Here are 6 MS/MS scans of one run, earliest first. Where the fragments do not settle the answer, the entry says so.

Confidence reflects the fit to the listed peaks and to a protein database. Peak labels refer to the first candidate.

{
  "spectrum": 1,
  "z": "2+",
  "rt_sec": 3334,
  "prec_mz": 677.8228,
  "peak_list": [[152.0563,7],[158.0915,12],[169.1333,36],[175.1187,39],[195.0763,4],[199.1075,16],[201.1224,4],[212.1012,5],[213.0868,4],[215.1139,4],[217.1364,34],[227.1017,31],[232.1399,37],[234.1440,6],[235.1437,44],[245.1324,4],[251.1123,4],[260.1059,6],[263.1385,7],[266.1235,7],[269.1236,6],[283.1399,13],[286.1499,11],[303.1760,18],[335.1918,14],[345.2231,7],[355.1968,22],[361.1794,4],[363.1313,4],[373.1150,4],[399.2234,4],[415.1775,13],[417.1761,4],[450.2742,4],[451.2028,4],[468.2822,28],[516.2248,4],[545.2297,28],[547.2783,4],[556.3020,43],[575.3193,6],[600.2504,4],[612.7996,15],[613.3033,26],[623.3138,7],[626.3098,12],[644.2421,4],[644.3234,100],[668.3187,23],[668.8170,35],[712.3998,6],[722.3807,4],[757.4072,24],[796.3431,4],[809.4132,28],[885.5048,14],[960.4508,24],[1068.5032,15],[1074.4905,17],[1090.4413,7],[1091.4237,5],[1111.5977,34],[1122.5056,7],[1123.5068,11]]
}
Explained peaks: 158.0915 [y1-NH3+]; 175.1187 [y1+]; 215.1139 [y2-NH3+]; 232.1399 [y2+]; 269.1236 [b2-NH3+]; 286.1499 [b2+]; 361.1794 [y3+]; 545.2297 [b5+]; 575.3193 [y5+]; 612.7996 [y11++]; 613.3033 [y11++ isotope]; 668.3187 [precursor-H2O++]; 668.8170 [precursor-H2O++ isotope]; 722.3807 [y6+]; 809.4132 [y7+]; 1122.5056 [b10+]; 1123.5068 [b10+ isotope]
Plausible peptides:
- ERGSDSFTLEGR via the M+1 peak (99%)
Molecular formula: C55H88N18O22
Matched intensity: 30%
Bond coverage: 8 of 11
Observed mass: 1353.631 Da (M+1 peak)

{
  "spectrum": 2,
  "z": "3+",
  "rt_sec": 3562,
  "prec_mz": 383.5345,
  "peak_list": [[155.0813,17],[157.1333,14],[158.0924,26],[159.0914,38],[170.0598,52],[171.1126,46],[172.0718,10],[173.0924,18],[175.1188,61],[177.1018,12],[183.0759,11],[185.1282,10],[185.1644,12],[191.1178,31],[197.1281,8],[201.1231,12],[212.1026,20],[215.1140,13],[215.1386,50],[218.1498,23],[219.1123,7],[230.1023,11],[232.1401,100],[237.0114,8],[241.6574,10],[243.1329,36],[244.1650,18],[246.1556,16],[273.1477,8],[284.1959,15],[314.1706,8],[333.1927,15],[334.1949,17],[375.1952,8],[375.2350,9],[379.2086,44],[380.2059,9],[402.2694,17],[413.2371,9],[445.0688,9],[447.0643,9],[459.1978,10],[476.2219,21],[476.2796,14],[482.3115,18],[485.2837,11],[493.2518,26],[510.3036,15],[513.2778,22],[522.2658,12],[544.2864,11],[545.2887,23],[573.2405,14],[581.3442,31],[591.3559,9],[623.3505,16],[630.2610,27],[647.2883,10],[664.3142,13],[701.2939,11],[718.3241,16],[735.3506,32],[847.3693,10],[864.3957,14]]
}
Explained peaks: 158.0924 [y1-NH3+]; 171.1126 [b2+]; 175.1188 [y1+]; 215.1140 [y2-NH3+]; 232.1401 [y2+]; 284.1959 [b3+]; 314.1706 [int IEA]; 379.2086 [y3+]; 413.2371 [b4+]; 476.2219 [y4-NH3+]; 493.2518 [y4+]; 647.2883 [y6-NH3+]; 664.3142 [y6+]; 718.3241 [y7-NH3+]; 735.3506 [y7+]; 847.3693 [y8-NH3+]; 864.3957 [y8+]
Plausible peptides:
- AVIEAGNNFGR via the M+1 peak (99%)
Molecular formula: C49H78N16O16
Matched intensity: 37%
Bond coverage: 8 of 10
Observed mass: 1147.582 Da (M+1 peak)

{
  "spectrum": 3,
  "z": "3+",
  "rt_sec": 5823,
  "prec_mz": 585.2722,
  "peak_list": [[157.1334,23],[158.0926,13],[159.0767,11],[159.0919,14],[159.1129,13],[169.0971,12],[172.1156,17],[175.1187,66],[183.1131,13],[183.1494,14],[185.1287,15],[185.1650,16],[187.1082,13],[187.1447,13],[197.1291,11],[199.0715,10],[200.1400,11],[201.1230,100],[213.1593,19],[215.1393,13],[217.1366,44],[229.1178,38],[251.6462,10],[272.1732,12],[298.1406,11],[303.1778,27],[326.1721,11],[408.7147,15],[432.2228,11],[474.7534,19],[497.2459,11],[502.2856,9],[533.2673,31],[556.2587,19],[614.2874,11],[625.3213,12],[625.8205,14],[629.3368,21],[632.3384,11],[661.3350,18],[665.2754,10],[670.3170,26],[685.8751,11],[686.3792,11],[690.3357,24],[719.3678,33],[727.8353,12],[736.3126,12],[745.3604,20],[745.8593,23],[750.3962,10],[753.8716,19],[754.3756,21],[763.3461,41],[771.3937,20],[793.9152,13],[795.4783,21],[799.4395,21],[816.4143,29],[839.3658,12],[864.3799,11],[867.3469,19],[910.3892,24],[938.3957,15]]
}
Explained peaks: 157.1334 [int LA-CO]; 158.0926 [y1-NH3+]; 159.1129 [int SV-CO]; 169.0971 [int AP]; 175.1187 [y1+]; 185.1287 [int LA]; 187.1082 [int SV]; 201.1230 [a2+]; 229.1178 [b2+]; 303.1778 [y3+]; 408.7147 [y8++]; 432.2228 [y4+]; 533.2673 [y5+]; 632.3384 [y6+]; 665.2754 [b6+]; 670.3170 [y13++]; 719.3678 [y7+]; 727.8353 [y14++]; 736.3126 [b7+]; 763.3461 [y15++]; 816.4143 [y8+]; 867.3469 [b8+]; 910.3892 [a9+]; 938.3957 [b9+]
Plausible peptides:
- DLADIDAMAPSVTEGAR and a sodium ion in place of a proton (+21.982 Da), position not fixed by the fragments (90%)
Observed mass: 1752.795 Da

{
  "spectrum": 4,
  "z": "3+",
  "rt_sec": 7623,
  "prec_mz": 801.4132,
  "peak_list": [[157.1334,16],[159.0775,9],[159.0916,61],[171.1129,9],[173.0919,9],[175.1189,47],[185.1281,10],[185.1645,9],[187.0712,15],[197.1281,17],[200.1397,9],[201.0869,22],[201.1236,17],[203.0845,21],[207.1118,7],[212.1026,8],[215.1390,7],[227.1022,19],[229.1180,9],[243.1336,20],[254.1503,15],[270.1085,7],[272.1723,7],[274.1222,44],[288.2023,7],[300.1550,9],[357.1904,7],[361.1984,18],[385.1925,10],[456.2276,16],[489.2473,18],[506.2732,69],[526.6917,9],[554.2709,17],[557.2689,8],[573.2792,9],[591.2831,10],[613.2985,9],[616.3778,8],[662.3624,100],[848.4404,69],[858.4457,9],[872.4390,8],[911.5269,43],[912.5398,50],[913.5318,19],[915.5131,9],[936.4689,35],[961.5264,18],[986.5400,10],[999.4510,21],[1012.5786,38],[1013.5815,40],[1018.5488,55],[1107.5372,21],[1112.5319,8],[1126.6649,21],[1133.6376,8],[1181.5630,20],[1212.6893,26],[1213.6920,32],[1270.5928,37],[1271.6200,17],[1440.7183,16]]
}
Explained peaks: 157.1334 [int AL-CO]; 159.0775 [int SA]; 159.0916 [W immonium]; 171.1129 [int LG]; 173.0919 [a2+]; 175.1189 [y1+]; 185.1281 [int AL]; 197.1281 [int VP]; 201.0869 [b2+]; 201.1236 [int LS]; 229.1180 [int EV]; 254.1503 [int GVP]; 300.1550 [b3+]; 357.1904 [int GLW]; 385.1925 [int NRN]; 489.2473 [y4-NH3+]; 506.2732 [y4+]; 591.2831 [b11-H2O++]; 662.3624 [y6+]; 848.4404 [y7+]; 961.5264 [y8+]; 999.4510 [b9+]; 1018.5488 [y9+]; 1112.5319 [b10+]; 1181.5630 [b11-H2O+]; 1270.5928 [b12+]; 1440.7183 [b14+]
Plausible peptides:
- AEVEDNRNALSALGLWGVPSFR via the M+1 peak (99%)
Molecular formula: C106H165N31O33
Matched intensity: 52%
Bond coverage: 11 of 21
Observed mass: 2401.218 Da (M+1 peak)

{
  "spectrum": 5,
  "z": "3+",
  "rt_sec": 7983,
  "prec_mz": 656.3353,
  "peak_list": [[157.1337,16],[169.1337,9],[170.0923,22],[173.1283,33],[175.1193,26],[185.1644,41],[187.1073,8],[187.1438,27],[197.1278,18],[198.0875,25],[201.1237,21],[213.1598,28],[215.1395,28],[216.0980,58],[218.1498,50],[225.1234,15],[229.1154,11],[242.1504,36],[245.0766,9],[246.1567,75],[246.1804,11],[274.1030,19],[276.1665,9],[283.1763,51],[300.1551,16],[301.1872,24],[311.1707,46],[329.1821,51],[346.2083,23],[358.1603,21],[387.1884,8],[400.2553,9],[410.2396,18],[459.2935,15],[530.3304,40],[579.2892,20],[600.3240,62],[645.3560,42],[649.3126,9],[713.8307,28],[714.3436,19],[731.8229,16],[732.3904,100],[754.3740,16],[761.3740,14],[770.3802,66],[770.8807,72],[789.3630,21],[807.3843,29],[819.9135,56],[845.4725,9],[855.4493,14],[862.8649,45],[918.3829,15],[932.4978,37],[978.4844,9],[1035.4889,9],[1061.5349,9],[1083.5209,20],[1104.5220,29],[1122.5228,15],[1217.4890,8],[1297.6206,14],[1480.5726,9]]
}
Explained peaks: 185.1644 [int LV-CO]; 187.1438 [int TL-CO]; 197.1278 [int TL-H2O]; 198.0875 [b3-H2O+]; 201.1237 [y2-NH3+]; 213.1598 [int LV]; 215.1395 [int TL]; 216.0980 [b3+]; 218.1498 [y2+]; 242.1504 [int LQ]; 274.1030 [int SDA]; 300.1551 [int DAL]; 301.1872 [a4+]; 311.1707 [b4-H2O+]; 329.1821 [b4+]; 346.2083 [y3+]; 387.1884 [int LSDA]; 410.2396 [b5-H2O+]; 459.2935 [y4+]; 530.3304 [y5+]; 645.3560 [y6+]; 649.3126 [y12++]; 713.8307 [y13++]; 732.3904 [y7+]; 761.3740 [y14-H2O++]; 770.3802 [y14++]; 770.8807 [y14++ isotope]; 807.3843 [b8+]; 819.9135 [y15++]; 845.4725 [y8+]; 932.4978 [y9+]; 1035.4889 [b10+]; 1061.5349 [y10+]; 1104.5220 [b11-H2O+]; 1122.5228 [b11+]; 1297.6206 [y12+]
Plausible peptides:
- GGTLVLEDVESLSDALQAK and a sodium ion in place of a proton (+21.982 Da), position not fixed by the fragments (90%)
Observed mass: 1965.984 Da

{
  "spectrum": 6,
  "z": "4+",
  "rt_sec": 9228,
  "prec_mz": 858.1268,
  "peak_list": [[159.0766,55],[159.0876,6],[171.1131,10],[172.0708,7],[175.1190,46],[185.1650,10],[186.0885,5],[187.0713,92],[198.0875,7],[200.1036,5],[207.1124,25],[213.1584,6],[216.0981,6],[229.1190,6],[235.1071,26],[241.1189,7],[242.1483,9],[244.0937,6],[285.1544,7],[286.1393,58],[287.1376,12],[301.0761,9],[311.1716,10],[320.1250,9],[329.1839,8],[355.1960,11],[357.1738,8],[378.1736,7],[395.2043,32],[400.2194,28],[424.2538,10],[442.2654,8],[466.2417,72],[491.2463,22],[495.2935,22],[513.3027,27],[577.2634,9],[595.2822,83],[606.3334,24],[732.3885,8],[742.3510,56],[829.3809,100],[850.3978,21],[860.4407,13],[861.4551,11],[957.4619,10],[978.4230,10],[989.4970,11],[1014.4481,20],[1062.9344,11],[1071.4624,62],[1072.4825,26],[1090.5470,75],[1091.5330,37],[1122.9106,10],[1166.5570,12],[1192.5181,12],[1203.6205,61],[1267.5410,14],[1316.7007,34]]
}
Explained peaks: 172.0708 [int GGG]; 175.1190 [y1+]; 186.0885 [int GGA]; 198.0875 [int AGS-H2O]; 216.0981 [int AGS]; 242.1483 [int IAG]; 244.0937 [int EGG]; 285.1544 [int LGGG]; 286.1393 [int DLG]; 329.1839 [int IAGS]; 378.1736 [y3-NH3+]; 395.2043 [y3+]; 466.2417 [y4+]; 577.2634 [y5-H2O+]; 595.2822 [y5+]; 742.3510 [y6+]; 829.3809 [y7+]; 1014.4481 [y10+]; 1166.5570 [y12-H2O+]; 1192.5181 [y23++]
Plausible peptides:
- DNIAGSNQNEGGSYGIHYSYDLGGGASFEAGYR via the M+3 peak (30%)
- DN(+0.98)IAGSNQNEGGSYGIHYSYDLGGGASFEAGYR via the M+2 peak (25%)
- DNIAGSN(+0.98)QNEGGSYGIHYSYDLGGGASFEAGYR via the M+2 peak (15%)
- DNIAGSNQN(+0.98)EGGSYGIHYSYDLGGGASFEAGYR via the M+2 peak (15%)
Observed mass: 3428.478 Da (M+3 peak)

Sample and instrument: The study covers Alteromonas macleodii and Ruegeria pomeroyi DSS-3. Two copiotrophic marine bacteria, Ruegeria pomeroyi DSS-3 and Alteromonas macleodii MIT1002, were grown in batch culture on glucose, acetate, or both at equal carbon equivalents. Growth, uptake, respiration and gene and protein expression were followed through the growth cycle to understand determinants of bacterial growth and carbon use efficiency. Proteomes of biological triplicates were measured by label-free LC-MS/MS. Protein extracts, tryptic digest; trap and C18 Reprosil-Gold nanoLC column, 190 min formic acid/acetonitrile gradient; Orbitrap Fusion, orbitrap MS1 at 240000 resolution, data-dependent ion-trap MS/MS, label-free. Experimental condition: strain: DSS-3; material: cells; medium: acetate. The proteins underwent trypsin digestion. MS instrument: Orbitrap Fusion.